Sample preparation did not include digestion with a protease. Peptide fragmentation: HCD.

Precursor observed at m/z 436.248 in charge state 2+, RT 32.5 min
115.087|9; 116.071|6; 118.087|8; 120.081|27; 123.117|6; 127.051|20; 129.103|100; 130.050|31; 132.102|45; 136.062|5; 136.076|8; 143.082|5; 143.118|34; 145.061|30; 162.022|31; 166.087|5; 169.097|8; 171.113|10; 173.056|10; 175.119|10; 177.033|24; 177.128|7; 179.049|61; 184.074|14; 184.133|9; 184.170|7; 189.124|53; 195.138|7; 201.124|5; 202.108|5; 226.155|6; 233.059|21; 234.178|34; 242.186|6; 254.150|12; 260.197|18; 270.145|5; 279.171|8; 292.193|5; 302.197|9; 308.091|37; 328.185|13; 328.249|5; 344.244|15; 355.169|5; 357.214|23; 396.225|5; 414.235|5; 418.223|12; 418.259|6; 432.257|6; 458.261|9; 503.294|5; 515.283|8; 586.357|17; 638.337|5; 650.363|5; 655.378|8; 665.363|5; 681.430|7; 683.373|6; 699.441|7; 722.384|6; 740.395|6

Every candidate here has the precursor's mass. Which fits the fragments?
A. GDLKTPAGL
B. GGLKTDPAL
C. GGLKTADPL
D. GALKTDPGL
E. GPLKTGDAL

A = GDLKTPAGL. The counts of b and y ions that match are 11 for A, 2 for B, 2 for C, 4 for D and 2 for E.

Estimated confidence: 99%
Fragment ions: y1 at 132.102, a2 at 145.061, y2-H2O at 171.113, b2 at 173.056, y2 at 189.124, internal TPA at 270.145, y4 at 357.214, b4-H2O at 396.225, b4 at 414.235, y5 at 458.261, b5 at 515.283, y6 at 586.357, a7 at 655.378, b7-H2O at 665.363, y7-H2O at 681.430, b7 at 683.373, y7 at 699.441, b8-H2O at 722.384, b8 at 740.395